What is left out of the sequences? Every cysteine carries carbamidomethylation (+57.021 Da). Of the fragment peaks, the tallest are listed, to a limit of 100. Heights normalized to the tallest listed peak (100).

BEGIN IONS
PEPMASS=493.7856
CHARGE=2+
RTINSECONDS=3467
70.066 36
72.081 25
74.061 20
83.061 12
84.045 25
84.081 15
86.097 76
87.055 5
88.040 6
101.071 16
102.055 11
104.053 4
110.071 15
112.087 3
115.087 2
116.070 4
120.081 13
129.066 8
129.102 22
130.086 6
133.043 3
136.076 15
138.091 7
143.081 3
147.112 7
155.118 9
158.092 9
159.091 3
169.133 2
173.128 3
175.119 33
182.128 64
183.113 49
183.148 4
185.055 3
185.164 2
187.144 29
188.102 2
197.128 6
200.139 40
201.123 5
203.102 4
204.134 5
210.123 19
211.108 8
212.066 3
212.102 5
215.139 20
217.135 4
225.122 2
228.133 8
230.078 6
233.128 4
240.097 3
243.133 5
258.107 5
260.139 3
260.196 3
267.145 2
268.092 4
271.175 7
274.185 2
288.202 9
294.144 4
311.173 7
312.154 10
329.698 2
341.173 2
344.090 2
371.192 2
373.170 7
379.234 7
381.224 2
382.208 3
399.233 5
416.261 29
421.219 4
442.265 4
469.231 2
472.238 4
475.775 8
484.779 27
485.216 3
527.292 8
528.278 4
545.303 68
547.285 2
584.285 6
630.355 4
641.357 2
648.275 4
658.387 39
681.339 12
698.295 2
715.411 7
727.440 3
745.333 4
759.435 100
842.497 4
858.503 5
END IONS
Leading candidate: QVTLEQLR
Est. probability: 0.99
PTMs: none
Chemical formula: C42H75N13O14
Theoretical neutral mass: 985.5556 Da
Mass error: +1.0 ppm
Intensity explained: 65%
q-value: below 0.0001
Protein match: CCDC6 (MEDL_52665, A0A8S3UD39)
Residues: 162-169
Neutral mass: 985.557 Da
Marked peaks:
* 72.081 = imm V
* 74.061 = imm T
* 84.045 = imm E-H2O
* 86.097 = imm L/I
* 101.071 = a1
* 102.055 = imm E
* 112.087 = imm R-NH3
* 158.092 = y1-NH3
* 173.128 = VT-CO internal
* 175.119 = y1
* 183.113 = VT-H2O internal
* 187.144 = TL-CO internal
* 197.128 = TL-H2O internal
* 200.139 = a2
* 201.123 = VT internal
* 210.123 = b2-H2O
* 211.108 = b2-NH3
* 215.139 = TL internal
* 225.122 = LE-H2O internal
* 228.133 = b2
* 240.097 = EQ-H2O internal
* 243.133 = LE internal
* 258.107 = EQ internal
* 271.175 = y2-NH3
* 288.202 = y2
* 311.173 = b3-H2O
* 312.154 = b3-NH3
* 329.698 = y5 2+
* 371.192 = LEQ internal
* 399.233 = y3-NH3
* 416.261 = y3
* 442.265 = b4
* 472.238 = TLEQ internal
* 484.779 = parent-H2O 2+
* 527.292 = y4-H2O
* 528.278 = y4-NH3
* 545.303 = y4
* 641.357 = y5-NH3
* 658.387 = y5
* 759.435 = y6
* 858.503 = y7

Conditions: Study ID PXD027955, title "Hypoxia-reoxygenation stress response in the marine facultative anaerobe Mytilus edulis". Source species: Mytilus edulis. Conditions of this sample: material: digestive gland mitochondria; extract: phosphoprotein enrichment; treatment: hypoxia-reoxygenation (10 min anoxia, 15 min reoxygenation). Enzyme: trypsin. Spectra from Q Exactive.